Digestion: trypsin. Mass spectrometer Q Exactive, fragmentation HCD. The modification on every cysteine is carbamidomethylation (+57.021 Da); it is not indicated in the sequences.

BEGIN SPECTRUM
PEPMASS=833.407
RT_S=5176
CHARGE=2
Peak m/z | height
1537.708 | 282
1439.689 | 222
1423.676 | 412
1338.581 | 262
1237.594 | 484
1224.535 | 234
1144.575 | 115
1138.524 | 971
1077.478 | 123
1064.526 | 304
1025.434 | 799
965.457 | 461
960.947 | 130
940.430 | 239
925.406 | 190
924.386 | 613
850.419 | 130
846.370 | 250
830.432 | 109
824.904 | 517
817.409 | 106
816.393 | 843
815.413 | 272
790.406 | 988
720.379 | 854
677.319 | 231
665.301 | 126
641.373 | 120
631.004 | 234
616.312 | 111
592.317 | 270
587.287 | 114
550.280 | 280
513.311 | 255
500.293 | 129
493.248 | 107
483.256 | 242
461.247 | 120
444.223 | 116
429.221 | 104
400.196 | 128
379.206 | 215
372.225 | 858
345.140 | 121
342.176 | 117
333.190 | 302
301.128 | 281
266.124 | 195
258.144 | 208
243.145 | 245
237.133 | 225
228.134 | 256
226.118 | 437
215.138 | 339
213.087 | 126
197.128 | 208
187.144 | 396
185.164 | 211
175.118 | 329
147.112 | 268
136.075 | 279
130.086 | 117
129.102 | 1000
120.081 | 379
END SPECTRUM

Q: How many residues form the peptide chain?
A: 14 amino acid residues.

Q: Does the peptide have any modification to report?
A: No, none to report.

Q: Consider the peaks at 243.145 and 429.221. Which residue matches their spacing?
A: Between the peaks lies a gap of 186.076, matching tryptophan (W), for which the residue mass is 186.079.

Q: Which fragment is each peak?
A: 175.118 y1 +R; 550.280 y4 +MML; 665.301 y5 +D; 924.386 y8 +GSD; 1025.434 y9 +T; 1138.524 y10 +L; 1237.594 y11 +V; 1423.676 y12 +W; 1537.708 y13 +N; 243.145 b2 +KN; 429.221 b3 +W; 641.373 b5 +VL; 226.118 b2-NH3; 824.904 precursor-NH3 2+; 400.196 int. NWV

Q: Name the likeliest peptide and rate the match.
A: KNWVLTGSDDMMLR - 0.99